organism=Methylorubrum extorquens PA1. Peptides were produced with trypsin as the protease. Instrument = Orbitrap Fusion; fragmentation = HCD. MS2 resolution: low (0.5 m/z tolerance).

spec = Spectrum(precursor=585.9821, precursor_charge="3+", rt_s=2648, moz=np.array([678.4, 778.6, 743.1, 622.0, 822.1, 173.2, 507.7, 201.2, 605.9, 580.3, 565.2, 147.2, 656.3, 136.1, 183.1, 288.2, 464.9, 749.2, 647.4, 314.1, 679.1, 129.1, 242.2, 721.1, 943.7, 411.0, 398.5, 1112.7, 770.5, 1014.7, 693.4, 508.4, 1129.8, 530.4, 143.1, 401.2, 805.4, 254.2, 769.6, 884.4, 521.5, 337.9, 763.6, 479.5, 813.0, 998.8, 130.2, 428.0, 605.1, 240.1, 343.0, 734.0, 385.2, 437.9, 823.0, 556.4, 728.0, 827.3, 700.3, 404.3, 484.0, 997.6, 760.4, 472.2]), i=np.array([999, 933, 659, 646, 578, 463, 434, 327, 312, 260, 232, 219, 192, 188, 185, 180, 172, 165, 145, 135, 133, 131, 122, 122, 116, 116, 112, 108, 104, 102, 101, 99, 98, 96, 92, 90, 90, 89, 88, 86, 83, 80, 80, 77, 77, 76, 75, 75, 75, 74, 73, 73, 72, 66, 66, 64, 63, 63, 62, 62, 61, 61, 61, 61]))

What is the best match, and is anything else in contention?
LSAELLDAANNRGNAVK
Estimated probability: 99%

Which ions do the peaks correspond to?
y_1-H2O (129.1), y_1 (147.2), a_2 (173.2), b_2-H2O (183.1), b_2 (201.2), b_3-H2O (254.2), b_8-H2O++ (398.5), b_4 (401.2), y_9++ (472.2), y_10++ (507.7), y_11-H2O++ (556.4), y_11++ (565.2), precursor-H2O+++ (580.3), y_12++ (622.0), y_13++ (678.4), y_14-H2O++ (734.0), y_14++ (743.1), y_15-H2O++ (769.6), y_15++ (778.6), b_16++ (805.4), y_16-H2O++ (813.0), y_16++ (822.1), b_9 (884.4), y_9 (943.7), y_10-NH3 (997.6), b_10 (998.8), y_10 (1014.7), b_11 (1112.7), y_11 (1129.8)

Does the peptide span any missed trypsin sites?
1, located after R12.

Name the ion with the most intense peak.
m/z 678.4 = y_13++; the last 13 residues (LLDAANNRGNAVK), charge 2+.

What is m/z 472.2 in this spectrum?
The peak at m/z 472.2 is y_9++: the last 9 residues (ANNRGNAVK), charge 2+.